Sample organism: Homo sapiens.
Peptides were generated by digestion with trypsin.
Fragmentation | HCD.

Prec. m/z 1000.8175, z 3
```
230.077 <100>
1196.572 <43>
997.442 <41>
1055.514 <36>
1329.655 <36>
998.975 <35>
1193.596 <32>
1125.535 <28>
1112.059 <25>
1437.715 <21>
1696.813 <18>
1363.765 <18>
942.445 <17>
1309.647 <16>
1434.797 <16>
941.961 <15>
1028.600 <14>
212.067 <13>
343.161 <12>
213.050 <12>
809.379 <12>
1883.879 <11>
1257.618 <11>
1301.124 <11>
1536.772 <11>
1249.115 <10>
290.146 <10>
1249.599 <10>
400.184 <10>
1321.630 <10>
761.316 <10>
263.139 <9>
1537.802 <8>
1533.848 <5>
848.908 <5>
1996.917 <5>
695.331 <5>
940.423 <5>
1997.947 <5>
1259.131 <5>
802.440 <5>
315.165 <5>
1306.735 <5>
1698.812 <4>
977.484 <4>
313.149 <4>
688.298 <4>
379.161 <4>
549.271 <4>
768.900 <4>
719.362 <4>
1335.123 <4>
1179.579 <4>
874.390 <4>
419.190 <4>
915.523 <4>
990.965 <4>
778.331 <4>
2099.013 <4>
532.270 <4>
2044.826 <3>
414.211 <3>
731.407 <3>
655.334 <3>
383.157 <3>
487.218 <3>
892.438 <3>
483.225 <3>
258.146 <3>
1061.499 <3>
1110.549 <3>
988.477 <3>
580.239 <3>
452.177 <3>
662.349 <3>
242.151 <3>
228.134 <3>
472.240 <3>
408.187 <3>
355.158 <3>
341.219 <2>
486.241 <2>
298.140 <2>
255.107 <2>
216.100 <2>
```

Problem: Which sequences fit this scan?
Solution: DNIGSQYLLNWC(+57.02)VQIAKGMNYLEDR
Estimated confidence: very high, 99%

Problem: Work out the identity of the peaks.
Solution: 212.067 (b2-18), 213.050 (b2-17), 216.100 (internal-SQ), 228.134 (internal-NI), 230.077 (b2), 242.151 (internal-QI), 258.146 (internal-IGS), 290.146 (y2), 315.165 (a3), 341.219 (internal-LLN), 343.161 (b3), 379.161 (internal-SQY), 383.157 (b4-17), 400.184 (b4), 414.211 (internal-LNW), 419.190 (y3), 487.218 (b5), 532.270 (y4), 655.334 (y11^2), 695.331 (y5), 719.362 (y12^2), 761.316 (b7-17), 768.900 (y13^2), 778.331 (b7), 809.379 (y6), 848.908 (y14^2), 874.390 (b8-17), 940.423 (y7), 941.961 (y15^2), 997.442 (y8), 998.975 (y16^2), 1055.514 (y17^2), 1112.059 (y18^2), 1125.535 (y9), 1193.596 (y19^2), 1196.572 (y10), 1249.115 (y20-17^2), 1257.618 (y20^2), 1301.124 (y21^2), 1309.647 (y11), 1329.655 (y22^2), 1437.715 (y12), 1536.772 (y13), 1696.813 (y14), 1996.917 (y16)